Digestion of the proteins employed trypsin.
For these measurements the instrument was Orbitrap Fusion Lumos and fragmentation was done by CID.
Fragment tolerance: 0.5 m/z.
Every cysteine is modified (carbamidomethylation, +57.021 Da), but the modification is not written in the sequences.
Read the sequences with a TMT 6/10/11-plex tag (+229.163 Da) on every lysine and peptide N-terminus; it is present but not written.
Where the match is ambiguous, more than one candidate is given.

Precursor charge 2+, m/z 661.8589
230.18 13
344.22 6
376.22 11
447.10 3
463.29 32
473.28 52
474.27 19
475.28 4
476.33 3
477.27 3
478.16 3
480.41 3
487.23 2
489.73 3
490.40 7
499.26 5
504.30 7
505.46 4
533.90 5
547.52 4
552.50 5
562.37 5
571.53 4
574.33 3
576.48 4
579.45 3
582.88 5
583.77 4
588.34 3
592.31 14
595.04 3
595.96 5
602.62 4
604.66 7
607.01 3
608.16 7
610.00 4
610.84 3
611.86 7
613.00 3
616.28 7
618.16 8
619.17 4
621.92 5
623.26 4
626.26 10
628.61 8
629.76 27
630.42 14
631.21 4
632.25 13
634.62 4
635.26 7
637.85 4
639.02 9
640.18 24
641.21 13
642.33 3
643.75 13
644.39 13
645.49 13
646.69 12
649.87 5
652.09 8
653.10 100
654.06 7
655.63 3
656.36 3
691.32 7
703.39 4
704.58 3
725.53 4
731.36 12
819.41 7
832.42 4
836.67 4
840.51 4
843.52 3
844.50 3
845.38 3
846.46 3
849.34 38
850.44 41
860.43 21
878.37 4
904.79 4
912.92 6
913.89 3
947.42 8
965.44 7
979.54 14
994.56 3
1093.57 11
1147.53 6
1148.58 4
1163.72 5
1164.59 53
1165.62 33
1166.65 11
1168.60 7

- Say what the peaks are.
  376.22 = y1 | 463.29 = y2 | 592.31 = y3 | 691.32 = y4 | 819.41 = y5 | 979.54 = y6 | 344.22 = b1 | 504.30 = b2 | 632.25 = b3 | 731.36 = b4 | 860.43 = b5 | 947.42 = b6 | 574.33 = y3-H2O | 487.23 = b2-NH3 | 703.39 = a4 | 832.42 = a5 | 653.10 = precursor-H2O++

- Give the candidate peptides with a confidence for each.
  NCQVESK (prob. 0.99)

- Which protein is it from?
  TBC1 domain family member 2A (Tbc1d2, B5DFA1), residues 500 to 506.

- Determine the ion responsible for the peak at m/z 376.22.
  The peak at m/z 376.22 is the ion y1, which here means the last residue (K), charge 1+.

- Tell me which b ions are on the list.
  b1, b2, b3, b4, b5 and b6.